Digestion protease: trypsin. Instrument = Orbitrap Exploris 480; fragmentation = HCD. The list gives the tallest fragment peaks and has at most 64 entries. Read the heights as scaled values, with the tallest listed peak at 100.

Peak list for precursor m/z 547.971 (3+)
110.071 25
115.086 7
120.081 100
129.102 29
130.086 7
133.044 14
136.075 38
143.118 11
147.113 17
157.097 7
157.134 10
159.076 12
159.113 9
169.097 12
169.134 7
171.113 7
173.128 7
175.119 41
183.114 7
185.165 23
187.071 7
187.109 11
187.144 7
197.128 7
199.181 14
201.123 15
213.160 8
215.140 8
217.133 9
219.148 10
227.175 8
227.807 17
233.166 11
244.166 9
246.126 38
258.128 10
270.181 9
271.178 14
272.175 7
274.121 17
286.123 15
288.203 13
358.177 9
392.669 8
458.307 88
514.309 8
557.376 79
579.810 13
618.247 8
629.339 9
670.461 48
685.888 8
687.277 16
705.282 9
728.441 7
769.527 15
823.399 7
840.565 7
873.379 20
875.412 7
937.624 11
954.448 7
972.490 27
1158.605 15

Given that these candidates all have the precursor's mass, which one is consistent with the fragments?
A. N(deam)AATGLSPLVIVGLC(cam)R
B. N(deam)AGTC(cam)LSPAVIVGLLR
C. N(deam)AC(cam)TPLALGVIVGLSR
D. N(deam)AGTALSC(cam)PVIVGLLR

B.

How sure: almost certain
Annotation: 133.044 -> Imm-C(cam) | 159.076 -> a2 | 175.119 -> y1 | 187.071 -> b2 | 270.181 -> internal-IVG | 271.178 -> y2-NH3 | 288.203 -> y2 | 458.307 -> y4 | 557.376 -> y5 | 618.247 -> b6 | 670.461 -> y6 | 687.277 -> b7-H2O | 705.282 -> b7 | 769.527 -> y7 | 840.565 -> y8 | 873.379 -> b9 | 937.624 -> y9